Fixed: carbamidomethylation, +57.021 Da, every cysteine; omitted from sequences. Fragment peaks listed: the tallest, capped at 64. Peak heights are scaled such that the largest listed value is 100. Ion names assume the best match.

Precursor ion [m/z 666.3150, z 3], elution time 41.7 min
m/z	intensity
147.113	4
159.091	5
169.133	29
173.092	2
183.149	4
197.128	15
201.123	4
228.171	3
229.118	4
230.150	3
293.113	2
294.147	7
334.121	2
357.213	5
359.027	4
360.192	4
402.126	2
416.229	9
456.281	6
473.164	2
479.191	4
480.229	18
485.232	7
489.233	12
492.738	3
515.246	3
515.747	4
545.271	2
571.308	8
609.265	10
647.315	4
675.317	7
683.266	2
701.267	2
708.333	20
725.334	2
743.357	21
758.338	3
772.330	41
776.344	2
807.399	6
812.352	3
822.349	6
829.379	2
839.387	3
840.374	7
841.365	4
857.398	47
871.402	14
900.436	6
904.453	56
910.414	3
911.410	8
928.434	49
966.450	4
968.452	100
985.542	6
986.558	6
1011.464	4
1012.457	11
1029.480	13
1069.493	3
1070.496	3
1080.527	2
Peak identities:
m/z 147.11: y1
m/z 159.09: Imm-W
m/z 169.13: internal PV-CO
m/z 173.09: internal AT
m/z 197.13: internal PV
m/z 201.12: internal VE-CO
m/z 228.17: b2
m/z 229.12: internal VE
m/z 230.15: y2-CH4SO
m/z 293.11: internal YE
m/z 294.15: y2
m/z 334.12: internal WM[Oxidation]
m/z 357.21: b3
m/z 360.19: internal PVY
m/z 402.13: internal N[Deamidated]GDN
m/z 416.23: y3-CH4SO
m/z 456.28: b4
m/z 479.19: internal YEW
m/z 480.23: y3
m/z 489.23: internal PVYE
m/z 515.25: b10++
m/z 545.27: y4-CH4SO
m/z 571.31: b5
m/z 609.27: y4
m/z 675.32: internal PVYEW
m/z 708.33: y5-CH4SO
m/z 743.36: b7
m/z 772.33: y5
m/z 807.40: y6-CH4SO
m/z 812.35: y14-NH3++
m/z 822.35: internal PVYEWM[Oxidation]
m/z 839.39: b8-H2O
m/z 840.37: b8-NH3
m/z 857.40: b8
m/z 871.40: y6
m/z 900.44: a9
m/z 904.45: y7-CH4SO
m/z 911.41: b9-NH3
m/z 928.43: b9
m/z 968.45: y7
m/z 1011.46: b10-H2O
m/z 1012.46: b10-NH3
m/z 1029.48: b10
m/z 1069.49: y8
m/z 1070.50: y8 isotope
Best candidate: KVEVN[Deamidated]GDNATPVYEWM[Oxidation]K
Confidence in the match: 0.98
Could also be: none found
PTMs: deamidation on N5 and oxidation on M16 | Chemical formula: C88H133N21O30S | Precursor error: -0.8 ppm | Intensity explained: 90% | Backbone bonds with an ion: 14 of 16 | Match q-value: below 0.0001 | Protein: Glutathione peroxidase (SMACR_06594, A0A8S8ZXK0) | Residues: 158-174 | Protein's organism: Sordaria macrospora | Measured neutral mass: 1995.923 Da | Order not fixed by the main ion series: K1-V2, G6-D7

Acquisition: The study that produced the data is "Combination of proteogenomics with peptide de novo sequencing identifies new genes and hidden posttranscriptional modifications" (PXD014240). This sample is of Sordaria macrospora origin. Proteogenomics study refining the genome annotation of the model fungus Sordaria macrospora by combining database searches, six-frame translation and de novo peptide sequencing. Wild-type mycelium was grown in different media (BMM, CM, SWG) and for different times (2 to 7 days) to cover developmental and physiological states, including detection of A-to-I RNA editing events. Conditions of this sample: strain: R19027 (wild type); genotype: wild type; genome: PRJNA391581; material: mycelium; time: 7 days; medium: BMM liquid medium; method: trypsin digestion, pH 8. Proteolysis was carried out with trypsin.